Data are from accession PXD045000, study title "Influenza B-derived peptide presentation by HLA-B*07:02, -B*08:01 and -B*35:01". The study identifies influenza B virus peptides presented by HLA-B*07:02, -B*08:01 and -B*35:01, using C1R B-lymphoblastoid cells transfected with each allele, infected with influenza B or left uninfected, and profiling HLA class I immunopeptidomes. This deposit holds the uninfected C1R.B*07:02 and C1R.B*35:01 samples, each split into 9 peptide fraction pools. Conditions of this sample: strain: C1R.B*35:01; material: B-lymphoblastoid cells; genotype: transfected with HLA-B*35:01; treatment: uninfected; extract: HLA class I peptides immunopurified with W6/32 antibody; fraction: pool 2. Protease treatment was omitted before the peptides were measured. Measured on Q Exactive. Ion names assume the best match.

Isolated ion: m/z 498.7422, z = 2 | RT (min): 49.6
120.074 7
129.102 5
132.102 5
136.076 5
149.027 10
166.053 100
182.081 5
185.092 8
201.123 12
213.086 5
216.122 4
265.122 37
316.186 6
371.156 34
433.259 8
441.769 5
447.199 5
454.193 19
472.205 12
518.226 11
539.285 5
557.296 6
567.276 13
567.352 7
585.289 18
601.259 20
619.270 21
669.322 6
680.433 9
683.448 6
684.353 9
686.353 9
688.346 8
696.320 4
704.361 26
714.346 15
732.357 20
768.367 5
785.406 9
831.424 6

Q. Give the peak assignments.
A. 166.053 [y1], 265.122 [y2], 518.226 [b5], 619.270 [b6], 732.357 [b7], 831.424 [b8], 201.123 [y2-CH4SO], 785.406 [y8-CH4SO], 601.259 [b6-H2O], 714.346 [b7-H2O], 704.361 [a7], 185.092 [internal-PS], 371.156 [internal-PSGE], 472.205 [internal-PSGET], 585.289 [internal-PSGETI]

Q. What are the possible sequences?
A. FPSGETIVM[Oxidation]
Conf.: 0.99

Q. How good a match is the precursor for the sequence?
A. Using the theoretical m/z of 498.7390, one obtains an error of +6.5 ppm.

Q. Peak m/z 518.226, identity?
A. What appears at m/z 518.226 is b5, namely the first 5 residues (FPSGE), charge 1+.

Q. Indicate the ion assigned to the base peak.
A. The signal at m/z 166.053 corresponds to y1, namely the last residue (M), charge 1+.

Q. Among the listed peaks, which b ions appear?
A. b5, b6, b7 and b8.